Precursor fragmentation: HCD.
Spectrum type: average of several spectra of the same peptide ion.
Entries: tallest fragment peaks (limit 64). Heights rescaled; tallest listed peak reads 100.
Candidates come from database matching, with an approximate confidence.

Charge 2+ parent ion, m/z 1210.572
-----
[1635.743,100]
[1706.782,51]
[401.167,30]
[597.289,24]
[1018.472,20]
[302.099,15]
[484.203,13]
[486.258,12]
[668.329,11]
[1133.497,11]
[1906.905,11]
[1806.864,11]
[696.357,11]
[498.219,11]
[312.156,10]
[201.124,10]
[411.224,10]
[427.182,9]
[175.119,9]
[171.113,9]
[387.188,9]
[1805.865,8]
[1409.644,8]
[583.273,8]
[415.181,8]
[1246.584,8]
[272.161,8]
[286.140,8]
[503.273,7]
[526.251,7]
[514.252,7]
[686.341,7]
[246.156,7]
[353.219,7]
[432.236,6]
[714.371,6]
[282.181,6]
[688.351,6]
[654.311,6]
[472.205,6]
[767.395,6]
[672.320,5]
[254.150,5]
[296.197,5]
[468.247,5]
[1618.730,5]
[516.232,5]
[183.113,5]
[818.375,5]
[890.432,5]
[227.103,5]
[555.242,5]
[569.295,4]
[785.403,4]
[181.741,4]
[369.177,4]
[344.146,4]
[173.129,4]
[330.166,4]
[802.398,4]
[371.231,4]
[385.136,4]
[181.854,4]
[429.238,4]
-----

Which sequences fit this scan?
VADDITVAPEYLDESNGQAWAR
Conf.: 99%
Lower-ranked matches: none found

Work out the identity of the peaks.
175.119 y1, 246.156 y2, 432.236 y3, 503.273 y4, 688.351 y6, 802.398 y7, 1018.472 y9, 1133.497 y10, 1246.584 y11, 1409.644 y12, 1635.743 y14, 818.375 y14^2, 1706.782 y15, 1906.905 y17, 171.113 b2, 286.140 b3, 401.167 b4, 514.252 b5, 714.371 b7, 785.403 b8, 597.289 b6-H2O, 696.357 b7-H2O, 767.395 b8-H2O, 486.258 a5, 173.129 internal TV-CO, 183.113 internal TV-H2O, 201.124 internal TV, 227.103 internal PE, 254.150 internal TVA-H2O, 272.161 internal TVA, 302.099 internal ADD, 312.156 internal DIT-H2O, 330.166 internal DIT, 344.146 internal DDI, 415.181 internal ADDI, 429.238 internal DITV

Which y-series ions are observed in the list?
y1, y2, y3, y4, y6, y7, y9, y10, y11, y12, y14, y15 and y17.

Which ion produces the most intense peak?
The peak at m/z 1635.743 belongs to y14, i.e. the last 14 residues (PEYLDESNGQAWAR), charge 1+.

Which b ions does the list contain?
b2, b3, b4, b5, b7 and b8.

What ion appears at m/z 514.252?
m/z: 514.252 | Ion: b5 | Description: the first 5 residues (VADDI), charge 1+